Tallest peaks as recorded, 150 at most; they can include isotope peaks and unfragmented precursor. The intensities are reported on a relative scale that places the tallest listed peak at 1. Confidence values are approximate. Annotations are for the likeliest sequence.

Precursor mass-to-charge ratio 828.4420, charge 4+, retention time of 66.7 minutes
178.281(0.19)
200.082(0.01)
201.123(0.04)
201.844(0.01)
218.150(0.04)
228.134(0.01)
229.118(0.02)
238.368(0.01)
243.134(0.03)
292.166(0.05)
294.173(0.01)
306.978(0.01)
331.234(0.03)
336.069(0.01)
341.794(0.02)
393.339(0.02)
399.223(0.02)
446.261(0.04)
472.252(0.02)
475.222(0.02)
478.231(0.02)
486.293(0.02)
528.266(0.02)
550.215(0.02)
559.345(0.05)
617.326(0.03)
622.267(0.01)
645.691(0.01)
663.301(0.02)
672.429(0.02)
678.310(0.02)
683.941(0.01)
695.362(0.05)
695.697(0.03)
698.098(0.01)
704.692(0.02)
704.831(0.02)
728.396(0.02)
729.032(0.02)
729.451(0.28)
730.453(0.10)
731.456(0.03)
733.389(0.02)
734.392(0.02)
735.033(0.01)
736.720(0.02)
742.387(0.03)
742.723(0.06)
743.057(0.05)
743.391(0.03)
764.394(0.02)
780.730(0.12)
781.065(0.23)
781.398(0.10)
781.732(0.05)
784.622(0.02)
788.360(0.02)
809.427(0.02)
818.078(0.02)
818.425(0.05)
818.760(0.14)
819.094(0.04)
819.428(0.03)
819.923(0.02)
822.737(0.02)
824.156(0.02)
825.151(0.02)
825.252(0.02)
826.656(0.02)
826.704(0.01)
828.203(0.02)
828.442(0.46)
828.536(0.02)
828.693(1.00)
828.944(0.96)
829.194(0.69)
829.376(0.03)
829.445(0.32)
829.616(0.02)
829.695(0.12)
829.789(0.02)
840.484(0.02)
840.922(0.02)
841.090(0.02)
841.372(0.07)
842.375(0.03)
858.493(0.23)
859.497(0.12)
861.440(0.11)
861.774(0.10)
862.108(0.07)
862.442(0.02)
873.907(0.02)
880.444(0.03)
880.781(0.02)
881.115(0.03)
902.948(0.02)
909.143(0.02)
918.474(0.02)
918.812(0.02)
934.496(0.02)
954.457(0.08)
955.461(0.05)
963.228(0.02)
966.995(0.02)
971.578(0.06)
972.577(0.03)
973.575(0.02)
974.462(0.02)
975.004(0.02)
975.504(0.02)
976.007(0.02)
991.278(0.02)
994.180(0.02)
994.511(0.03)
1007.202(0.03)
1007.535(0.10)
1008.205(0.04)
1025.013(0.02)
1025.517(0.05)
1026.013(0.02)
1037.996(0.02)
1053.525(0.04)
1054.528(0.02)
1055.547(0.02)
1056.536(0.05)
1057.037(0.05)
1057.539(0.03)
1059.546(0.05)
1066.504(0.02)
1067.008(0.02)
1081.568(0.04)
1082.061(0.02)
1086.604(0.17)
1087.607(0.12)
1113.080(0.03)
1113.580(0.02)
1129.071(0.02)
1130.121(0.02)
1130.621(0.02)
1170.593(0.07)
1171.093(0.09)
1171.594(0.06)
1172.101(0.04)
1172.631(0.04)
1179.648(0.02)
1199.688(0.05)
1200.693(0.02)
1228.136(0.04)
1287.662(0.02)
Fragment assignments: 201.123 y2-NH3, 218.150 y2, 229.118 int(ID), 243.134 int(IE), 292.166 b2, 331.234 y3, 399.223 int(LVGE), 446.261 y4, 478.231 b4, 486.293 y9++, 559.345 y5, 672.429 y6, 678.310 b6, 704.692 b19+++, 729.451 y7, 730.453 y7 iso1, 731.456 y7 iso2, 742.387 b20+++, 742.723 b20+++ iso1, 743.057 b20+++ iso2, 743.391 b20+++ iso3, 780.730 b21+++, 781.065 b21+++ iso1, 781.398 b21+++ iso2, 781.732 b21+++ iso3, 818.425 b22+++, 818.760 b22+++ iso1, 819.094 b22+++ iso2, 819.428 b22+++ iso3, 828.442 precursor++++, 828.693 precursor++++ iso1, 828.944 precursor++++ iso2, 829.194 precursor++++ iso3, 840.484 y8-H2O, 841.372 b7, 842.375 b7 iso1, 858.493 y8, 859.497 y8 iso1, 861.440 b23+++, 861.774 b23+++ iso1, 862.108 b23+++ iso2, 862.442 b23+++ iso3, 880.444 b24+++, 880.781 b24+++ iso1, 881.115 b24+++ iso2, 954.457 b8, 955.461 b8 iso1, 971.578 y9, 972.577 y9 iso1, 973.575 y9 iso2, 975.004 b18++, 975.504 b18++ iso1, 976.007 b18++ iso2, 994.180 b27+++, 994.511 b27+++ iso1, 1007.202 y28+++, 1007.535 y28+++ iso1, 1053.525 b9, 1054.528 b9 iso1, 1055.547 b29+++, 1056.536 b19++, 1057.037 b19++ iso1, 1057.539 b19++ iso2, 1086.604 y10, 1087.607 y10 iso1, 1113.080 b20++, 1113.580 b20++ iso1, 1170.593 b21++, 1171.093 b21++ iso1, 1171.594 b21++ iso2, 1172.101 b21++ iso3, 1199.688 y11, 1200.693 y11 iso1
Sequence: YKADEAYLVGEGKKPIDAYLDIEGIIDIAK
Reliability: 0.99
Alternatives: -
PTMs: none | Elemental formula: C152H240N34O48 | Monoisotopic mass: 3309.7384 Da | Share of listed intensity explained: 77% | Protein: Pyruvate carboxylase (pyc, Q9KWU4) | Organism: Bacillus subtilis | Stretches of unproven order: Y1-K2, A3-D4, E5-A6, G10-A18

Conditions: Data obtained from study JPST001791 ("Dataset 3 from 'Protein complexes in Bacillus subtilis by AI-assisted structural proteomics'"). Material from Bacillus subtilis subsp. subtilis str. 168 was analysed. Digest: trypsin. Note that the instrument was Orbitrap Fusion Lumos.